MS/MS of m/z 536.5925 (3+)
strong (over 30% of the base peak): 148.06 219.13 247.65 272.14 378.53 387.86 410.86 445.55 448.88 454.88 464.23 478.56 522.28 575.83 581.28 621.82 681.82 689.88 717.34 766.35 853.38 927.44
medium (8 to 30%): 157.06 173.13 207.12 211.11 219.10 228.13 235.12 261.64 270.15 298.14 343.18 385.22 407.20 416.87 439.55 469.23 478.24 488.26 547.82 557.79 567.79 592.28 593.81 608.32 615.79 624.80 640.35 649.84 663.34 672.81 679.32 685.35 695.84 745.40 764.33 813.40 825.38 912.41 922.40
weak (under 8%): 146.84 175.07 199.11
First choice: RDLHYQNPHSNAVG (99%)
Modified residues: none; Mass error: -2.7 ppm; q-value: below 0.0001; Source protein: Epidermal growth factor receptor (Egfr, Q01279); Position in protein: 1121-1134; Organism: Mus musculus; Observed mass: 1606.756 Da; Order taken from the database: R1-D2, P8-H9, V13-G14
Peak assignments:
| m/z | ion |
|---|---|
| 228.13 | y3-H2O |
| 261.64 | b4^2 |
| 272.14 | b2 |
| 343.18 | b5^2 |
| 385.22 | b3 |
| 407.20 | b6^2 |
| 464.23 | b7^2 |
| 522.28 | b4 |
| 581.28 | b9^2 |
| 615.79 | b10-H2O^2 |
| 624.80 | b10^2 |
| 672.81 | b11-H2O^2 |
| 681.82 | b11^2 |
| 685.35 | b5 |
| 717.34 | b12^2 |
| 813.40 | b6 |
| 927.44 | b7 |

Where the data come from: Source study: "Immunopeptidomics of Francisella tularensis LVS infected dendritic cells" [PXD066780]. Protease: none. These spectra were measured on Q Exactive.